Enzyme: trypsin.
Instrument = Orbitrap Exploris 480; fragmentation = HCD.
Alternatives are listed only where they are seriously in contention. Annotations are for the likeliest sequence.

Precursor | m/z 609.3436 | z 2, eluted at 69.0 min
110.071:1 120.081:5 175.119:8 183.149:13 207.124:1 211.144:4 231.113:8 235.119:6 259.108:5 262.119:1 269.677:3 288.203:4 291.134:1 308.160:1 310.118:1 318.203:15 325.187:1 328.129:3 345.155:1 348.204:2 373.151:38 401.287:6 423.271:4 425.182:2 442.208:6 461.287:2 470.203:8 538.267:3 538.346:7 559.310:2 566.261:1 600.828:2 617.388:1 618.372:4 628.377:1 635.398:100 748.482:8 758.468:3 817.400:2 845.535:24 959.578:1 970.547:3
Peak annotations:
- 110.07: immonium H
- 120.08: immonium F
- 175.12: y1+
- 183.15: internal PL-CO
- 207.12: internal PH-CO
- 211.14: internal PL
- 231.11: a2+
- 235.12: internal PH
- 259.11: b2+
- 262.12: internal FN
- 288.20: y2+
- 318.20: y5++
- 325.19: internal NPL
- 345.16: a3+
- 348.20: internal LPH
- 373.15: b3+
- 401.29: y3+
- 423.27: y7++
- 442.21: a4+
- 461.29: internal LPHL
- 470.20: b4+
- 538.35: y4+
- 566.26: b5-NH3+
- 600.83: p-NH3++
- 618.37: y5-NH3+
- 635.40: y5+
- 748.48: y6+
- 817.40: b7+
- 845.54: y7+
- 959.58: y8+
Potential peptides:
1. (-17.03)-QFNPLPHLIR, 99%
Modified residues: cyclisation to pyroglutamate on the N-terminus
Theoretical neutral mass: 1216.6717 Da
Precursor error: +0.8 ppm
Matched intensity: 92%
Measured neutral mass: 1216.673 Da
Stretches of unproven order: Q1-F2